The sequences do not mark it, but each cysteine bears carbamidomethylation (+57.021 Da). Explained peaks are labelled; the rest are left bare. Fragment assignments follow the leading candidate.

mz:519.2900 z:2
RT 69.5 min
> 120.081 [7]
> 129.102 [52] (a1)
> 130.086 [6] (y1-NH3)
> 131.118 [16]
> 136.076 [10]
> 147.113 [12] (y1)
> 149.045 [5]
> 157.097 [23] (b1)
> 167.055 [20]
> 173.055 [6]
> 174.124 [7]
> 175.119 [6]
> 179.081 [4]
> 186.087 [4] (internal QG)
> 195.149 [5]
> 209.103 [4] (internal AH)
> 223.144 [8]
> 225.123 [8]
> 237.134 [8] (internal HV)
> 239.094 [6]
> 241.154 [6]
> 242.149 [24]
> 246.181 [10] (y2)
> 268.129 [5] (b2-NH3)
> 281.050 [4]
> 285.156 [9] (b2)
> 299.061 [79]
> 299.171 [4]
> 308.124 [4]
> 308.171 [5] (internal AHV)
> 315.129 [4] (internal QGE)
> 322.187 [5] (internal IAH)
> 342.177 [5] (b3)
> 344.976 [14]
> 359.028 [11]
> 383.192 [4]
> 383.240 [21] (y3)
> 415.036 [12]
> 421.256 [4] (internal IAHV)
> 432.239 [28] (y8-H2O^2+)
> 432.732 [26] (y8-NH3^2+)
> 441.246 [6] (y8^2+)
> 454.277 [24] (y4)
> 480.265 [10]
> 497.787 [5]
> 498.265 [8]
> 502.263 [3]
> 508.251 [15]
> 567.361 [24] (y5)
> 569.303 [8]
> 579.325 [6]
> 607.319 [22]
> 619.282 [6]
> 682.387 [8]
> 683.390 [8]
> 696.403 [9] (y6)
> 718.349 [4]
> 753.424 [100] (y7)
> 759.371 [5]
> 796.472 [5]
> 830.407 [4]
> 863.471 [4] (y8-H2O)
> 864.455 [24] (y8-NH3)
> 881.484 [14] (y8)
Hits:
1. [Carbamyl]-LQGEIAHVK (prob. 85%)
PTMs: carbamylation on the N-terminus; Calculated mass: 1036.5665 Da; Precursor mass error: -1.1 ppm; Intensity explained: 53%; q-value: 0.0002; Protein's organism: Homo sapiens

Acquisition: The sample derives from Homo sapiens. Experimental condition: strain: LX-2; material: hepatic stellate cells (live-cell labeling); comparison: 10 µM DP-PT probe versus no-probe control. Cleaved with trypsin. Peptides were fragmented with HCD and the spectra were recorded on Q Exactive.